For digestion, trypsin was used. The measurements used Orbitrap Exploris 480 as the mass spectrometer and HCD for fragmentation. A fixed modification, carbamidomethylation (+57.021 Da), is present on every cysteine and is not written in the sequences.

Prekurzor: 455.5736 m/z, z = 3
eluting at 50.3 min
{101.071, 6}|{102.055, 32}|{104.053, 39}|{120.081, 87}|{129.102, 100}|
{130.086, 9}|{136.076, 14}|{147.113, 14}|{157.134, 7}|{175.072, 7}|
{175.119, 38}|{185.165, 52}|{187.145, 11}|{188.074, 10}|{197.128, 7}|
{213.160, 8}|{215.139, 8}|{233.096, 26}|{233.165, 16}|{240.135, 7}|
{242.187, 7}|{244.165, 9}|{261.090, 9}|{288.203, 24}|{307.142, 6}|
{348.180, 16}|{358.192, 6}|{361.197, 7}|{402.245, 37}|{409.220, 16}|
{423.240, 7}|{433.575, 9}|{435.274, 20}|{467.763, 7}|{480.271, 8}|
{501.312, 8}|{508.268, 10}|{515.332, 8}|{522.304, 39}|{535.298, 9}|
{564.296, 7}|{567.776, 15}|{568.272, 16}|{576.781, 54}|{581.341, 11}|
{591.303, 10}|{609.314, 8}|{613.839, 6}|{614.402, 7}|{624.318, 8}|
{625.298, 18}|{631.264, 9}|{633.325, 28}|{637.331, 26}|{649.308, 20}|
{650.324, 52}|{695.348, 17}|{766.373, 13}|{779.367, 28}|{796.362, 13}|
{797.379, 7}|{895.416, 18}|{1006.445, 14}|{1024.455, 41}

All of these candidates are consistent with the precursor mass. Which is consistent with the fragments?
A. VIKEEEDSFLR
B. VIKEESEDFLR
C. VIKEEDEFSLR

Which one? A, VIKEEEDSFLR.

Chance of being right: 0.99
Peak labels: immonium E = 102.055 | immonium F = 120.081 | y1 = 175.119 | a2 = 185.165 | b2 = 213.160 | int(IK) = 242.187 | y2 = 288.203 | y3 = 435.274 | y4 = 522.304 | y9-18^2 = 567.776 | y9-17^2 = 568.272 | y9^2 = 576.781 | y10-18^2 = 624.318 | y10^2 = 633.325 | y5 = 637.331 | y6 = 766.373 | y7 = 895.416 | y8-18 = 1006.445 | y8 = 1024.455
Probable co-eluting peptide: RFGFTESEYAR (3+, m/z 454.89): b3 = 361.197 | y3 = 409.220 | b4 = 508.268 | b5 = 609.314 | y5 = 625.298